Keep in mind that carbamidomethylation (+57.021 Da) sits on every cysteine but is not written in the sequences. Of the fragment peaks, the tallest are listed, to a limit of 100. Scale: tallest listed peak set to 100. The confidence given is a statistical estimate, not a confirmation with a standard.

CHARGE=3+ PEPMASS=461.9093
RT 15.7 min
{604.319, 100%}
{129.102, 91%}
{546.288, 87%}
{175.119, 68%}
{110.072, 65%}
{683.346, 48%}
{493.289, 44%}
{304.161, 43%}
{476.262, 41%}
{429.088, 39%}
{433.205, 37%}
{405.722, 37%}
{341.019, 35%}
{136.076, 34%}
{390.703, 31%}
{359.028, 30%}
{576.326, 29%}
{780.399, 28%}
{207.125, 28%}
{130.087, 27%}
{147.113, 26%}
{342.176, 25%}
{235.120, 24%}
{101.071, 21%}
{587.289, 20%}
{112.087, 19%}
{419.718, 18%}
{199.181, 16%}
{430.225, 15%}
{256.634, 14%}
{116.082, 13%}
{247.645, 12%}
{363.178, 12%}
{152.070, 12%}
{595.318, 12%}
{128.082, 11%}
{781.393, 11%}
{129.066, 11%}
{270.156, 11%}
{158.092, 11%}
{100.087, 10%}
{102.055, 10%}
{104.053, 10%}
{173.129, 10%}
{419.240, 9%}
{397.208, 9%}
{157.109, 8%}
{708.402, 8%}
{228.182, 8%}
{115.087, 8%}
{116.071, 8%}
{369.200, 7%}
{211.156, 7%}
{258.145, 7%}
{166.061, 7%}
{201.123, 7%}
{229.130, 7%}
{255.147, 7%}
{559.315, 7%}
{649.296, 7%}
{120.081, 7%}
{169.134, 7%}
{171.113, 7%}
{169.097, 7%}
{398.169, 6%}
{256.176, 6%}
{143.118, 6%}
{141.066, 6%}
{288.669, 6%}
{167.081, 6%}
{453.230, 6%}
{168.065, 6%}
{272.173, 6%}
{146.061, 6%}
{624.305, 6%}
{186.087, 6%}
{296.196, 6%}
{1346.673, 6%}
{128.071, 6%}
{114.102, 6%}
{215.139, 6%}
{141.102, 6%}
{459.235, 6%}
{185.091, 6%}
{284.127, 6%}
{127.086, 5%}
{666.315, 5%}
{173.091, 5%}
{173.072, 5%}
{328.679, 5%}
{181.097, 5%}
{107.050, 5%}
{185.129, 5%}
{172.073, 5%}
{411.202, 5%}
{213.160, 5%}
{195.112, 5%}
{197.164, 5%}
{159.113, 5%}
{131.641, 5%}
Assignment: RVYGQPHIEER, 99%
Precursor mass error: +0.4 ppm | Share of listed intensity explained: 52% | Observed mass: 1382.706 Da | Order not fixed by the main ion series: R1-V2
Matched peaks:
175.119 y1
304.161 y2
433.205 y3
546.288 y4
683.346 y5
342.176 y5^2
780.399 y6
390.703 y6^2
256.176 b2
419.240 b3
476.262 b4
604.319 b5
419.718 b7^2
157.109 y1-H2O
158.092 y1-NH3
666.315 y5-NH3
459.235 b4-NH3
587.289 b5-NH3
411.202 b7-NH3^2
228.182 a2
576.326 a5
186.087 GQ internal
207.125 PH-CO internal
235.120 PH internal
363.178 QPH internal
101.071 immonium Q
102.055 immonium E
110.072 immonium H
112.087 immonium R-NH3
136.076 immonium Y

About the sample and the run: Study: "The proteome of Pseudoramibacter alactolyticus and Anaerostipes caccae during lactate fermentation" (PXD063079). Organisms in this study: Anaerostipes caccae and Pseudoramibacter alactolyticus. The sample: material: cells; time: mid-exponential phase. Digestion of the proteins employed trypsin. Tandem mass spectra were obtained on Q Exactive by means of HCD fragmentation.